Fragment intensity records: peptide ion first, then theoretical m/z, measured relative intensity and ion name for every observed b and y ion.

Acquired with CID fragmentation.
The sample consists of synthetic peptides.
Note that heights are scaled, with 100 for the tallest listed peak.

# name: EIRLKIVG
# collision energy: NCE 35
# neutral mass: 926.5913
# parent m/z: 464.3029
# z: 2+
#Product m/z|Abund|annotation
175.108|29|y2
243.134|3|b2
288.192|8|y3
377.253|32|b6++
399.782|100|y7++
416.287|3|y4
426.787|82|b7++
512.319|6|b4
529.371|5|y5
640.414|49|b5
685.472|6|y6
753.498|63|b6
//

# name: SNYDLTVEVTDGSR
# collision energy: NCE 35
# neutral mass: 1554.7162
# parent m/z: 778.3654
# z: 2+
#Product m/z|Abund|annotation
262.151|3|y2
319.172|9|y3
365.146|2|b3
431.717|2|y8++
434.199|21|y4
480.173|11|b4
482.241|2|y9++
535.247|42|y5
593.257|22|b5
596.296|2|y11++
634.315|49|y6
677.828|19|y12++
694.304|17|b6
734.849|13|y13++
763.358|100|y7
793.373|13|b7
862.427|48|y8
922.415|20|b8
963.474|64|y9
1021.484|20|b9
1076.558|12|y10
1122.531|16|b10
1191.585|17|y11
1237.558|9|b11
1294.580|4|b12
1354.649|9|y12
1381.612|4|b13
//

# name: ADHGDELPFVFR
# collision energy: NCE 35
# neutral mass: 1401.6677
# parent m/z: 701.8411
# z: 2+
#Product m/z|Abund|annotation
322.187|5|y2
324.130|6|b3
381.152|3|b4
421.256|2|y3
496.179|8|b5
568.324|2|y4
608.809|100|y10++
614.785|1|b11++
625.221|11|b6
665.377|45|y5
666.323|23|y11++
738.305|24|b7
778.461|17|y6
907.504|14|y7
982.427|2|b9
1022.531|12|y8
1079.552|33|y9
1081.495|6|b10
1228.563|4|b11
//

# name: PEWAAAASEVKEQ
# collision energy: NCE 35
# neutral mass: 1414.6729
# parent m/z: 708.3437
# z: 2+
#Product m/z|Abund|annotation
227.103|3|b2
276.119|11|y2
360.182|3|y6++
395.701|36|y7++
404.214|62|y3
413.182|6|b3
431.219|3|y8++
466.738|65|y9++
484.219|10|b4
502.256|3|y10++
503.282|54|y4
555.256|17|b5
570.788|29|b11++
595.296|36|y11++
626.293|46|b6
632.325|41|y5
635.309|95|b12++
659.817|6|y12++
697.330|16|b7
719.357|76|y6
784.362|10|b8
790.394|98|y7
861.431|100|y8
913.405|16|b9
932.468|54|y9
1003.505|22|y10
1012.473|24|b10
1140.568|27|b11
1189.585|5|y11
1269.611|46|b12
//

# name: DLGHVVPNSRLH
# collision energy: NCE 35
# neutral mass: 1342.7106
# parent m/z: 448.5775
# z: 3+
#Product m/z|Abund|annotation
156.077|10|y1
212.103|4|b4++
229.118|10|b2
256.651|2|y4++
269.161|3|y2
286.140|3|b3
311.171|6|b6++
359.698|7|b7++
362.198|100|y6++
411.733|21|y7++
416.719|5|b8++
423.199|16|b4
425.262|6|y3
461.267|9|y8++
512.294|17|y4
522.267|15|b5
529.796|23|y9++
538.286|8|b10++
558.307|59|y10++
594.828|45|b11++
614.849|4|y11++
621.336|39|b6
626.337|12|y5
723.390|34|y6
822.458|5|y7
921.526|2|y8
//

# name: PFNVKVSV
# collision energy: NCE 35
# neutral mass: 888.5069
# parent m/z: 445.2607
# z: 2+
#Product m/z|Abund|annotation
205.118|19|y2
216.644|54|y4++
245.128|38|b2
304.187|3|y3
343.205|7|b6++
359.171|19|b3
386.721|19|b7++
396.734|7|y7++
432.282|16|y4
458.240|12|b4
531.350|18|y5
586.335|9|b5
645.393|100|y6
685.403|21|b6
772.435|12|b7
792.461|24|y7
//

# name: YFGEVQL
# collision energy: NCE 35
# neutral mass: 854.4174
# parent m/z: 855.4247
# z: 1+
#Product m/z|Abund|annotation
260.160|5|y2
311.139|9|b2
359.229|12|y3
368.160|4|b3
497.203|24|b4
545.293|11|y5
596.271|81|b5
692.361|2|y6
724.330|100|b6
//

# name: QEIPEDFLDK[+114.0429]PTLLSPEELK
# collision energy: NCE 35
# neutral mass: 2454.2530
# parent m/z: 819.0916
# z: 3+
#Product m/z|Abund|annotation
258.108|5|b2
260.197|4|y2
308.171|2|y5++
371.193|16|b3
389.239|3|y3
408.229|3|y7++
468.245|1|b4
518.282|2|y4
563.821|58|y10++
597.288|5|b5
615.335|45|y5
665.320|2|b10++
684.890|46|y11++
702.367|69|y6
712.315|6|b6
713.846|3|b11++
742.404|17|y12++
764.370|9|b12++
798.946|16|y13++
820.912|1|b13++
859.383|11|b7
872.480|22|y14++
877.454|5|b14++
920.970|5|b15++
928.535|18|y8
929.993|11|y15++
969.496|3|b16++
972.467|6|b8
994.515|6|y16++
1029.583|11|y9
1034.018|10|b17++
1043.041|100|y17++
1087.494|11|b9
1098.539|2|b18++
1099.583|15|y18++
1126.635|64|y10
1155.081|3|b19++
1164.104|2|y19++
1329.632|3|b10
1368.773|4|y11
1483.800|2|y12
//

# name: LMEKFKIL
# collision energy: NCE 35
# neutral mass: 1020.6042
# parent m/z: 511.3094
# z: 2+
#Product m/z|Abund|annotation
245.186|30|y2
260.678|2|y4++
373.281|5|y3
374.174|7|b3
389.247|13|y6++
445.762|100|b7++
454.767|45|y7++
502.269|57|b4
520.349|5|y4
648.444|14|y5
649.338|13|b5
777.487|82|y6
890.517|17|b7
908.527|9|y7
//

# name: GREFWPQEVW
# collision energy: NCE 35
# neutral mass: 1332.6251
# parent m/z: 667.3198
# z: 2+
#Product m/z|Abund|annotation
205.097|7|y1
304.166|6|y2
433.208|1|y3
490.241|8|b4
515.741|12|b8++
565.275|100|b9++
658.320|47|y5
676.320|58|b5
773.373|2|b6
844.399|6|y6
901.432|5|b7
1030.474|13|b8
1129.542|35|b9
//

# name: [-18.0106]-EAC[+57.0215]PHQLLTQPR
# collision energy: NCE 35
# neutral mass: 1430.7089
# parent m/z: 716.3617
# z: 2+
#Product m/z|Abund|annotation
272.172|31|y2
343.107|10|b3
364.227|2|y6++
400.230|20|y3
440.160|1|b4
496.785|34|y8++
501.278|82|y4
545.312|67|y9++
577.219|45|b5
614.362|87|y5
625.327|7|y10++
705.277|53|b6
727.446|97|y6
818.361|65|b7
855.505|100|y7
931.445|43|b8
992.564|20|y8
1032.493|10|b9
1089.616|24|y9
1160.552|26|b10
1257.604|1|b11
//

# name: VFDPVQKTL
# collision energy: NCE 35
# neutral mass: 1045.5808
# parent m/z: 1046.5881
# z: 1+
#Product m/z|Abund|annotation
361.245|3|y3
459.224|2|b4
489.303|10|y4
558.292|9|b5
685.424|100|y6
686.351|48|b6
800.451|11|y7
814.446|25|b7
915.493|56|b8
947.520|1|y8
//

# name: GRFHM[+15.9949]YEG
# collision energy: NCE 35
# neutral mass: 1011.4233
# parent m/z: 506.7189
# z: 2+
#Product m/z|Abund|annotation
205.082|1|y2
214.130|2|b2
323.150|12|b5++
361.198|1|b3
368.145|4|y3
404.682|24|b6++
469.203|100|b7++
478.208|1|y7++
498.257|28|b4
515.181|3|y4
645.293|12|b5
799.308|1|y6
808.356|4|b6
//

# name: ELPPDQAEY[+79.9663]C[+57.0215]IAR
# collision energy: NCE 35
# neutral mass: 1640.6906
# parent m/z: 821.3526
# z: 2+
#Product m/z|Abund|annotation
519.271|1|y4
700.289|100|y11++
762.300|2|y5
962.380|2|y7
1302.518|1|y10
//